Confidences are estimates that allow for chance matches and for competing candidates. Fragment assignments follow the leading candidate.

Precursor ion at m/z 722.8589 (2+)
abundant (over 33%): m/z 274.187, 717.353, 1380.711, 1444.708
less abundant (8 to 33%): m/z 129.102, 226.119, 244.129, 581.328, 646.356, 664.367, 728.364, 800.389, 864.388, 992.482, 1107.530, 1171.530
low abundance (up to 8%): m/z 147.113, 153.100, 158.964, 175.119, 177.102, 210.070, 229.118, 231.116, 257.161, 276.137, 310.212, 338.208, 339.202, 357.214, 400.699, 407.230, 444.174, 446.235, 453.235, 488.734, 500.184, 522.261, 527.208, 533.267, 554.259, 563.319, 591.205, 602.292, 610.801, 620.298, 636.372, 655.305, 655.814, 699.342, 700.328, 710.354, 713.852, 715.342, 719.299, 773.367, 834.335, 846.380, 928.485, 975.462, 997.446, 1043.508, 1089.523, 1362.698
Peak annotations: 175.119: y1+ +R, 274.187: y2+ +V, 446.235: y4+ +GD, 533.267: y5+ +S, 620.298: y6+ +S, 717.353: y7+ +P, 864.388: y8+ +M(+15.99), 992.482: y9+ +K, 554.259: y10++ +D, 610.801: y11++ +L, 338.208: b3+ +(-17.03)-QLL, 453.235: b4+ +D, 581.328: b5+ +K, 728.364: b6+ +M(+15.99), 1171.530: b11+, 257.161: y2-NH3+, 602.292: y6-H2O+, 699.342: y7-H2O+, 700.328: y7-NH3+, 800.389: y8-CH4SO+, 846.380: y8-H2O+, 928.485: y9-CH4SO+, 975.462: y9-NH3+, 1043.508: y10-CH4SO+, 522.261: y10-CH4SO++, 563.319: b5-H2O+, 664.367: b6-CH4SO+, 710.354: b6-H2O+, 1107.530: b11-CH4SO+, 310.212: a3+, 713.852: parent-H2O++, 1444.708: parent+, 229.118: int(LD), 244.129: int(DK), 276.137: int(KM(+15.99)), 357.214: int(LDK), 444.174: int(PSSGD)
Suggested sequence: (-17.03)-QLLDKM(+15.99)PSSGDVR
Match confidence: near certain
Mass error: +0.3 ppm
Source protein: NADH-quinone oxidoreductase subunit D (nuoD, A0A060HPD0)
Stretches of unproven order: Q1-L2, G10-D11

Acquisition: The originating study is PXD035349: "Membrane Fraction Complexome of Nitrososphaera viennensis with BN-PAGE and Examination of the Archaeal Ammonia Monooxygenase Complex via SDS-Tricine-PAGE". The sample was obtained from Nitrososphaera viennensis EN76. The study characterises the membrane protein complexes of the ammonia-oxidizing archaeon Nitrososphaera viennensis to determine the subunit composition of the ammonia monooxygenase (AMO) complex. Membrane proteins from bioreactor-grown cells were separated by blue native PAGE, and gel bands were analysed by proteomics. The main AMO band was further resolved by SDS-Tricine-PAGE, and an AmoC band was digested with trypsin, chymotrypsin or GluC to distinguish AmoC homologs. Sample conditions: strain: EN76; material: membrane fraction; medium: freshwater medium with ammonium chloride and pyruvate; setting: continuous bioreactor culture; extract: n-dodecyl-beta-D-maltoside solubilised membrane proteins, gel bands. Digested with trypsin. Acquisition instrument: Q Exactive HF. Fragment peaks have been charge-reduced to 1+ wherever their charge could be determined.